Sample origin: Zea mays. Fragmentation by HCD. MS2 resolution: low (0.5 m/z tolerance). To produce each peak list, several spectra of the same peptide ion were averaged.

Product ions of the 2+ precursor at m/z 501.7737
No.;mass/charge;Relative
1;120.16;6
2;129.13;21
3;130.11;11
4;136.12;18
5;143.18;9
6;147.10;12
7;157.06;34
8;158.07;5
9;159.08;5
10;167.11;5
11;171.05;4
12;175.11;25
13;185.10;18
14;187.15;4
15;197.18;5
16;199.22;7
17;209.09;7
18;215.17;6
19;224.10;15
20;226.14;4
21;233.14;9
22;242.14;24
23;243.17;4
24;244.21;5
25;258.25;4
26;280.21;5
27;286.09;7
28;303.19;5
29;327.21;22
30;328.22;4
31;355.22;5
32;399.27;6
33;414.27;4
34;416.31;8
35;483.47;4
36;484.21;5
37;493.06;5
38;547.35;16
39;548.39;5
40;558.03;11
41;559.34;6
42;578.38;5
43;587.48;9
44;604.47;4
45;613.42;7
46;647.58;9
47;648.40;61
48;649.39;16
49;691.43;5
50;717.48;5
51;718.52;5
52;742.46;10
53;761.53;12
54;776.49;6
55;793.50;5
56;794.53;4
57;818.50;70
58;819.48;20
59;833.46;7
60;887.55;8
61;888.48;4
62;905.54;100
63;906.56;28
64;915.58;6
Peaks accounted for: 175.11 [y1 +R] | 303.19 [y2 +Q] | 416.31 [y3 +L] | 547.35 [y4 +M] | 648.40 [y5 +T] | 761.53 [y6 +I] | 818.50 [y7 +G] | 905.54 [y8 +S] | 185.10 [b2 +PS] | 242.14 [b3 +G] | 355.22 [b4 +I] | 587.48 [b6 +TM] | 399.27 [y3-NH3] | 887.55 [y8-H2O] | 167.11 [b2-H2O] | 224.10 [b3-H2O] | 157.06 [a2] | 327.21 [a4] | 559.34 [a6] | 548.39 [y4 M+1] | 649.39 [y5 M+1] | 819.48 [y7 M+1] | 906.56 [y8 M+1]
Proposed sequence: PSGITMLQR (confidence 0.99)
Monoisotopic mass: 1001.5328 Da
Intensity explained: 66%
Stretches of unproven order: none